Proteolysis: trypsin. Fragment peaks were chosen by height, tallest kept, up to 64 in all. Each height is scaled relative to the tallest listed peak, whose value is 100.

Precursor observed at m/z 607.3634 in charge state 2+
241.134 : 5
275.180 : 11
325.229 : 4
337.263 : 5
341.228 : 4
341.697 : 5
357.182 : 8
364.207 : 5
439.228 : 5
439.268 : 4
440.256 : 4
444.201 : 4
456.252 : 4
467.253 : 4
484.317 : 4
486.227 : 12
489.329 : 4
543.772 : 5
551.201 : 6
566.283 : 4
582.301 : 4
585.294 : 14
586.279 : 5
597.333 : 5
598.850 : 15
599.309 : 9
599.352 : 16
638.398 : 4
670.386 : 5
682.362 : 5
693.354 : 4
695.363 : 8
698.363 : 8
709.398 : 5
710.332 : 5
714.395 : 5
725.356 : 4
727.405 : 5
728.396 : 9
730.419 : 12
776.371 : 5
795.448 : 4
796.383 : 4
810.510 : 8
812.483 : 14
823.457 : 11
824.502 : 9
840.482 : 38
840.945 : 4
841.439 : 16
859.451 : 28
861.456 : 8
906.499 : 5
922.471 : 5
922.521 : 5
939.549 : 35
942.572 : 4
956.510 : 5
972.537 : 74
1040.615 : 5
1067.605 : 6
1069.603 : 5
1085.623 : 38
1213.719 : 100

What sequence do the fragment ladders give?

For the precursor at m/z 607.3634 in charge state 2+, the neutral mass is 1212.712 Da.

y ladder (C-terminus first), start = water + proton (19.018):
y 730.419: +711.401 = an unresolved gap
y 859.451: +129.032 = E
y 972.537: +113.086 = L/I
y 1085.623: +113.086 = L/I
From the last y ion to the intact peptide (MH+): 128.10 = K

Beginning at a proton (1.007), read the b ions from the N-terminus:
b 484.317: +483.310 = an unresolved gap
b 727.405: +243.088 = a gap consistent with D + Q, or E + N, or G + W
b 840.482: +113.077 = L/I
b 939.549: +99.067 = V
b 1067.605: +128.056 = Q
From the final b ion to the full peptide (MH+, water subtracted): 128.10 = K

The steps fix KLLE<243.088>LVQK, where a mass stands for residues that they leave open. L = Leu or Ile.

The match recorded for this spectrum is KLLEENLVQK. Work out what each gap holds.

243.088 = EN (calculated 243.086)
Whole peptide: calculated 1212.708 Da, measured 1212.712.

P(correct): 99%
Labelled peaks:
- 337.263: b3-H2O
- 364.207: b6^2
- 484.317: b4
- 598.850: precursor-NH3^2
- 599.352: precursor-NH3^2+i
- 709.398: b6-H2O
- 727.405: b6
- 730.419: y6
- 823.457: b7-NH3
- 840.482: b7
- 841.439: y7-H2O
- 859.451: y7
- 922.521: b8-NH3
- 939.549: b8
- 972.537: y8
- 1067.605: b9
- 1085.623: y9
- 1213.719: precursor